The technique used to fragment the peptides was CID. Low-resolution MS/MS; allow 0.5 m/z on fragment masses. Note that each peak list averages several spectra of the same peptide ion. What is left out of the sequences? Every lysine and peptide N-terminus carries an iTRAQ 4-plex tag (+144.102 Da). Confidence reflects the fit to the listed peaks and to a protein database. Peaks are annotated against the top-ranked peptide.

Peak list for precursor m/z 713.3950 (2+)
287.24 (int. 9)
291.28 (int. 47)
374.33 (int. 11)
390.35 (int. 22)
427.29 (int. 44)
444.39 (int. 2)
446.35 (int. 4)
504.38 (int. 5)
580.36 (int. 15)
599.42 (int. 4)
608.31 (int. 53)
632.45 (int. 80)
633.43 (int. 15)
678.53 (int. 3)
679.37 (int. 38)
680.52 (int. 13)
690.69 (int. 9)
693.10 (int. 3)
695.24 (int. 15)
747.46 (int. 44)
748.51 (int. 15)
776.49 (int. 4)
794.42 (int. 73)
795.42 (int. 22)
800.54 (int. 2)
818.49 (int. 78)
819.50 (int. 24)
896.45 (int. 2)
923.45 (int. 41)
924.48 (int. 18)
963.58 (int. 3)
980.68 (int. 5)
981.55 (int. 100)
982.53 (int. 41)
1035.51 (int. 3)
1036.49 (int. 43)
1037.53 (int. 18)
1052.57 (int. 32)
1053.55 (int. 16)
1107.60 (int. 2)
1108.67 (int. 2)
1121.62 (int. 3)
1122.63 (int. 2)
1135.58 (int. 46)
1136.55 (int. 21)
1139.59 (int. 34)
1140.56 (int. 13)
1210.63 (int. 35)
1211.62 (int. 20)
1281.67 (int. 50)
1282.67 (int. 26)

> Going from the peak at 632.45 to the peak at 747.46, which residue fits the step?
The gap equals 115.01 and corresponds to aspartate (D), which has a residue mass of 115.03.

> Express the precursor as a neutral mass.
1424.775 Da. Working: subtract the proton mass 1.00728 from the m/z, then multiply by 2.

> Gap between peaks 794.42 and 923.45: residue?
Peak-to-peak difference 129.03; matches glutamate (E), residue mass 129.04.

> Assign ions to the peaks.
y1	291.28
y2	390.35
y4	632.45
y5	747.46
y6	818.49
y7	981.55
y8	1052.57
y9	1139.59
y10	1210.63
b2	287.24
b3	374.33
b5	608.31
b6	679.37
b7	794.42
b8	923.45
b9	1036.49
b10	1135.58
y6-H2O	800.54
y7-H2O	963.58
y8-NH3	1035.51
y9-H2O	1121.62
b4-H2O	427.29
b7-H2O	776.49
a5	580.36
a10	1107.60
y4 iso1	633.43
b6 iso1	680.52
y5 iso1	748.51
b7 iso1	795.42
y6 iso1	819.50
b8 iso1	924.48
y7 iso1	982.53
b9 iso1	1037.53
y8 iso1	1053.55
b10 iso1	1136.55
y9 iso1	1140.56
y10 iso1	1211.62

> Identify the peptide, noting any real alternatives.
AASAYADELVK
Match probability: 99%

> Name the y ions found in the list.
y1, y2, y4, y5, y6, y7, y8, y9 and y10.

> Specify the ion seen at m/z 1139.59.
The ion y9 accounts for m/z 1139.59: the last 9 residues (SAYADELVK), charge 1+.

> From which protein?
Fructose-bisphosphate aldolase 1, chloroplastic (FBA1, Q9SJU4), residues 48 to 58.